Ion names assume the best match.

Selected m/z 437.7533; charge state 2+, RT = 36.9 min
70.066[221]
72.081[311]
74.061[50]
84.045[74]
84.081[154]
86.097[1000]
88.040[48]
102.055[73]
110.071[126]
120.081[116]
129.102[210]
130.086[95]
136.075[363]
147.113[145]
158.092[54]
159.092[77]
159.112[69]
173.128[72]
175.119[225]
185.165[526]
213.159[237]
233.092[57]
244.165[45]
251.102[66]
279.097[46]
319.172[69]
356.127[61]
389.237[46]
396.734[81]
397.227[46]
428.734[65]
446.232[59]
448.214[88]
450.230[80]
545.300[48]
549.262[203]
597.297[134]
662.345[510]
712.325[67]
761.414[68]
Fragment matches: y1 +R at 175.119, y4 +DTG at 448.214, y5 +T at 549.262, y6 +I at 662.345, y7 +V at 761.414, b2 +IV at 213.159, y1-NH3 at 158.092, a2 at 185.165, immonium V at 72.081, immonium T at 74.061, immonium L/I at 86.097, immonium D at 88.040
Putative IDs: {"IVITDTGR": "65%", "LVLTASDR": "20%"}
Another sequence also explains some of the peaks.
Measured neutral mass: 873.492 Da

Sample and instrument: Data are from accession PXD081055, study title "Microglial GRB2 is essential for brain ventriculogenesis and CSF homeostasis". The sample was obtained from Mus musculus. Experimental condition: material: whole brain; genotype: wild type (Grb2 fl/fl control). The protease used was trypsin. The fragmentation method was HCD, and the measurements were made on Q Exactive Plus.